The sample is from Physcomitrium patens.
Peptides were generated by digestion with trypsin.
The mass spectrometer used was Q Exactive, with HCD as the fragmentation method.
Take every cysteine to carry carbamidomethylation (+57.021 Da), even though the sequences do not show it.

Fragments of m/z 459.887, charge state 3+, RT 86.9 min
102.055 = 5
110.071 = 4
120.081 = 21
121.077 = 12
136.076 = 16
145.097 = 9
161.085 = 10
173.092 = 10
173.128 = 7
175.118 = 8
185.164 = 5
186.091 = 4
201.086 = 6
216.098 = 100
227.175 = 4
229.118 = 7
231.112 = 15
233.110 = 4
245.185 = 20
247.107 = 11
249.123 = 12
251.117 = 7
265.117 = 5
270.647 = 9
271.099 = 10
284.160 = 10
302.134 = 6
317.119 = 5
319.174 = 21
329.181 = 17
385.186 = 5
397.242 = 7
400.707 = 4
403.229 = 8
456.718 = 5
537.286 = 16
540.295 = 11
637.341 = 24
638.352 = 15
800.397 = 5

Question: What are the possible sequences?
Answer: EFTAEYPHVER
Posterior probability: 95%

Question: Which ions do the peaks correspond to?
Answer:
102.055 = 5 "a1"
110.071 = 4 "immonium H"
120.081 = 21 "immonium F"
121.077 = 12 "n/a"
136.076 = 16 "immonium Y"
145.097 = 9 "n/a"
161.085 = 10 "n/a"
173.092 = 10 "n/a"
173.128 = 7 "n/a"
175.118 = 8 "y1"
185.164 = 5 "n/a"
186.091 = 4 "n/a"
201.086 = 6 "n/a"
216.098 = 100 "n/a"
227.175 = 4 "n/a"
229.118 = 7 "n/a"
231.112 = 15 "n/a"
233.110 = 4 "n/a"
245.185 = 20 "n/a"
247.107 = 11 "n/a"
249.123 = 12 "a2"
251.117 = 7 "n/a"
265.117 = 5 "n/a"
270.647 = 9 "y4^2"
271.099 = 10 "n/a"
284.160 = 10 "n/a"
302.134 = 6 "int TAE"
317.119 = 5 "n/a"
319.174 = 21 "y5^2"
329.181 = 17 "n/a"
385.186 = 5 "n/a"
397.242 = 7 "n/a"
400.707 = 4 "y6^2"
403.229 = 8 "y3"
456.718 = 5 "y7-NH3^2"
537.286 = 16 "n/a"
540.295 = 11 "y4"
637.341 = 24 "y5"
638.352 = 15 "n/a"
800.397 = 5 "y6"

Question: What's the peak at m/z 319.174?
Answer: At m/z 319.174: y5^2, corresponding to the last 5 residues (PHVER), charge 2+.

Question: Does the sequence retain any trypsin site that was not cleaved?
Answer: No missed sites.

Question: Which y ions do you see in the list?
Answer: y1, y3, y4, y5 and y6.

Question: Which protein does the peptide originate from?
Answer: EF1Bgamma class glutathione S-transferase (EF1Bgamma4, A9T682), residues 177 to 187.